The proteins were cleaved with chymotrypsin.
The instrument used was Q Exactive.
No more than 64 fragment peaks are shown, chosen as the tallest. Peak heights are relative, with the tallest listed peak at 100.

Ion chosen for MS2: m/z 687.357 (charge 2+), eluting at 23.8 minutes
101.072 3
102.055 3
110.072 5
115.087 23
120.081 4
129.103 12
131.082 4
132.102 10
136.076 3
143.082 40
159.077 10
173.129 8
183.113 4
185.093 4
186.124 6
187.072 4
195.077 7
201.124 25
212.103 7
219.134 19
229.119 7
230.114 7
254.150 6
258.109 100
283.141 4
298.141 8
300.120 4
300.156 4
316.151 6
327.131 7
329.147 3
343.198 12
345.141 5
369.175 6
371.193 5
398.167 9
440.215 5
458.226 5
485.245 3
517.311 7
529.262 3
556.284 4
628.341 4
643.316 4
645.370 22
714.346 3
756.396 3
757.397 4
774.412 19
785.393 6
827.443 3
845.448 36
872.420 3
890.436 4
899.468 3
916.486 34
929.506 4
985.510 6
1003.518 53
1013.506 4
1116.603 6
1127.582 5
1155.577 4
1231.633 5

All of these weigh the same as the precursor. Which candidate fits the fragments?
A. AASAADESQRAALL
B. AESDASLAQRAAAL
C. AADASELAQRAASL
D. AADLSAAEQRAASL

(D)
Matched b and y ion counts: 4 for A, 1 for B, 11 for C and 17 for D.

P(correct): 0.99
What each peak is: y1 at 132.102 | y2 at 219.134 | y5 at 517.311 | y6 at 645.370 | y7 at 774.412 | y8 at 845.448 | y9 at 916.486 | y10 at 1003.518 | y11 at 1116.603 | y12 at 1231.633 | b2 at 143.082 | b3 at 258.109 | b4 at 371.193 | b5 at 458.226 | b6 at 529.262 | b10 at 1013.506 | b12 at 1155.577 | y2-H2O at 201.124 | y4-H2O at 343.198 | y6-NH3 at 628.341 | y7-H2O at 756.396 | y8-H2O at 827.443 | y9-NH3 at 899.468 | y10-H2O at 985.510 | b5-H2O at 440.215 | a2 at 115.087 | a3 at 230.114 | a12 at 1127.582 | internal SA-CO at 131.082 | internal SA at 159.077 | internal AD at 187.072 | internal DL at 229.119 | internal DLS-H2O at 298.141 | internal ADL at 300.156 | internal DLS at 316.151 | internal AEQ at 329.147 | internal AEQR at 485.245 | imm(Q) at 101.072 | imm(E) at 102.055